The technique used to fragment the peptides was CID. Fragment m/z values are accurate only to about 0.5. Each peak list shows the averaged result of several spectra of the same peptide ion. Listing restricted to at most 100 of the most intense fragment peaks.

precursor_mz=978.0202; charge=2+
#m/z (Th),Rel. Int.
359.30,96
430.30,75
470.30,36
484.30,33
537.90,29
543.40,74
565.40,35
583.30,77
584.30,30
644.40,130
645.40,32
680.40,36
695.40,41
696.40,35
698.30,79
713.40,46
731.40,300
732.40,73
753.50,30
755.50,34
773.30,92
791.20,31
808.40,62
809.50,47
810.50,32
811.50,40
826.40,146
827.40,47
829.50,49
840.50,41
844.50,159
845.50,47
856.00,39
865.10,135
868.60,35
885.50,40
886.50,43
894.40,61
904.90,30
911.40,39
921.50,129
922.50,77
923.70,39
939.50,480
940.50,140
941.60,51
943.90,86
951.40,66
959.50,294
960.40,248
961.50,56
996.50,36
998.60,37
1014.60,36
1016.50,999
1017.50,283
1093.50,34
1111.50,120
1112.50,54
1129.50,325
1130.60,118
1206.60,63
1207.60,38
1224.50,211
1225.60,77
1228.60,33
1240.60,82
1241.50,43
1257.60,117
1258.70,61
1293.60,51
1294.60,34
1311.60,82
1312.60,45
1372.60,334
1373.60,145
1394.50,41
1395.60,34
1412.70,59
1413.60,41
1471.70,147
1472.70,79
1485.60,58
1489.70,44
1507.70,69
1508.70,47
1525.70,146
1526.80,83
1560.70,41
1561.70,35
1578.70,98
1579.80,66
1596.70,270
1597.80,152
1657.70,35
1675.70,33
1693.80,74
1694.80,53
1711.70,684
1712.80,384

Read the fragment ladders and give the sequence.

In neutral form, the 2+ precursor at m/z 978.0202 has a mass of 1954.026 Da.

We read the y series from the C-terminus, starting from water plus a proton (19.018):
y(n) 359.30: +340.28 = a gap, not read here
y(n) 430.30: +71.00 = A
y(n) 543.40: +113.10 = L/I
y(n) 644.40: +101.00 = T
y(n) 731.40: +87.00 = S
y(n) 844.50: +113.10 = L/I
y(n) 959.50: +115.00 = D
y(n) 1016.50: +57.00 = G
y(n) 1129.50: +113.00 = L/I
y(n) 1257.60: +128.10 = K/Q
y(n) 1372.60: +115.00 = D
y(n) 1471.70: +99.10 = V
y(n) 1657.70: +186.00 = a mass that would fit W, or A + D, or E + G, or S + V
Step from the final y ion to the whole peptide (MH+): 297.33 = a gap, not read here

Stepping through the b ions from the N-terminus, beginning from a proton (1.007):
b(n) 484.30: +483.29 = a gap, not read here
b(n) 583.30: +99.00 = V
b(n) 698.30: +115.00 = D
b(n) 826.40: +128.10 = K/Q
b(n) 939.50: +113.10 = L/I
b(n) 996.50: +57.00 = G
b(n) 1111.50: +115.00 = D
b(n) 1224.50: +113.00 = L/I
b(n) 1311.60: +87.10 = S
b(n) 1412.70: +101.10 = T
b(n) 1525.70: +113.00 = L/I
b(n) 1596.70: +71.00 = A
b(n) 1711.70: +115.00 = D
Gap from the last b ion to MH+ - H2O: 225.32 = a mass that would fit K/Q + P

Reading, N- to C-terminus: {297.33}{186.00}VD(K/Q)LGDLSTLAD{225.32} (unresolved stretches are given as masses). Read L as L or I.

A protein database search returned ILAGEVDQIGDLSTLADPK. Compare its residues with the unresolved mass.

Gap 297.33 -> ILA (297.205)
Gap 186.00 -> GE (186.064)
Gap 225.32 -> PK (225.148)
Whole peptide: calculated 1954.026 Da, measured 1954.026.

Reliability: 0.99
Peak labels:
1016.50 → y10
1711.70 → b17
939.50 → b9
1712.80 → b17 M+1
1372.60 → y13
1129.50 → y11
731.40 → y7
959.50 → y9
1017.50 → y10 M+1
1596.70 → b16
1224.50 → b12
844.50 → y8
1597.80 → b16 M+1
1471.70 → y14
1525.70 → b15
826.40 → b8
1373.60 → y13 M+1
940.50 → b9 M+1
865.10 → y17 2+
644.40 → y6
921.50 → b9-H2O or y18 2+
1111.50 → b11
1130.60 → y11 M+1
1257.60 → y12
1578.70 → b16-H2O
359.30 → y3
1526.80 → b15 M+1
1240.60 → y12-NH3
1311.60 → b13
1472.70 → y14 M+1
698.30 → b7
583.30 → b6
1225.60 → b12 M+1
430.30 → y4
1693.80 → b17-H2O
543.40 → y5
732.40 → y7 M+1
1507.70 → b15-H2O
1206.60 → b12-H2O
808.40 → b8-H2O
1258.70 → y12 M+1
1412.70 → b14
1293.60 → b13-H2O
845.50 → y8 M+1
713.40 → y7-H2O
1312.60 → b13 M+1
1241.50 → y12-NH3 M+1
1413.60 → b14 M+1
998.60 → y10-H2O
680.40 → b7-H2O
996.50 → b10
1657.70 → y16
1093.50 → b11-H2O
484.30 → b5
645.40 → y6 M+1
584.30 → b6 M+1